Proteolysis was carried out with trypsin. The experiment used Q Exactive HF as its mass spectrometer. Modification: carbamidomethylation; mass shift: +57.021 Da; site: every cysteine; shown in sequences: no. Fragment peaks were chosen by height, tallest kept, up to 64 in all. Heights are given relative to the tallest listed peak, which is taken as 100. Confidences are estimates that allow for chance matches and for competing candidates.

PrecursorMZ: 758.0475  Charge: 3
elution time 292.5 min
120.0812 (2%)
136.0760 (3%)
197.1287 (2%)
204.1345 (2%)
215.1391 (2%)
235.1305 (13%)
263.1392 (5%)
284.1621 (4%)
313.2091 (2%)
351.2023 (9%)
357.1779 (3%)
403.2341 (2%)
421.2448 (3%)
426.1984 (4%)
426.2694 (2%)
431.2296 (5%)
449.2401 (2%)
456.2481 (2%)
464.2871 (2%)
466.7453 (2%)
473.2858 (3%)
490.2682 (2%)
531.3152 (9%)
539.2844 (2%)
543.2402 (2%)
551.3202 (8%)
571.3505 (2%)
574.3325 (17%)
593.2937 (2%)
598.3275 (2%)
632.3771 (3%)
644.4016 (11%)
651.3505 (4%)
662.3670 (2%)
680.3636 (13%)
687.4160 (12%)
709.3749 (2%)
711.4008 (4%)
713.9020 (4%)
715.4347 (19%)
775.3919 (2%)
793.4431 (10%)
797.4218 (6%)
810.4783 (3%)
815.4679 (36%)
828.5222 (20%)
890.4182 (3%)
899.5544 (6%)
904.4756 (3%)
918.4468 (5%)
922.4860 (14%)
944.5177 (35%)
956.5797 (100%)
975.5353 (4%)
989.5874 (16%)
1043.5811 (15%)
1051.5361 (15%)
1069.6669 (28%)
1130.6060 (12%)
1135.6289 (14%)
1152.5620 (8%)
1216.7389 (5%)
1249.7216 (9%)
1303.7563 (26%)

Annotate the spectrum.
204.1345: y2
351.2023: y3
464.2871: y4
551.3202: y5
680.3636: y6
793.4431: y7
922.4860: y8
1051.5361: y9
1152.5620: y10
263.1392: b2
490.2682: b5
918.4468: b9
904.4756: y8-H2O
120.0812: imm(F)
136.0760: imm(Y)

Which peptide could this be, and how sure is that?
VYIGGIEADTTTEELESIFGK
Conf.: 99%

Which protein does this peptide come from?
RNA recognition motif-containing protein (TGVEG_211420, A0A125YXD4, Toxoplasma gondii), residues 14 to 34; the same sequence is also encoded elsewhere (other genes: 1).

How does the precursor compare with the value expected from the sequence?
Calculation gives m/z 758.0459, hence an error of +2.1 ppm.

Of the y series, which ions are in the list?
y2, y3, y4, y5, y6, y7, y8, y9 and y10.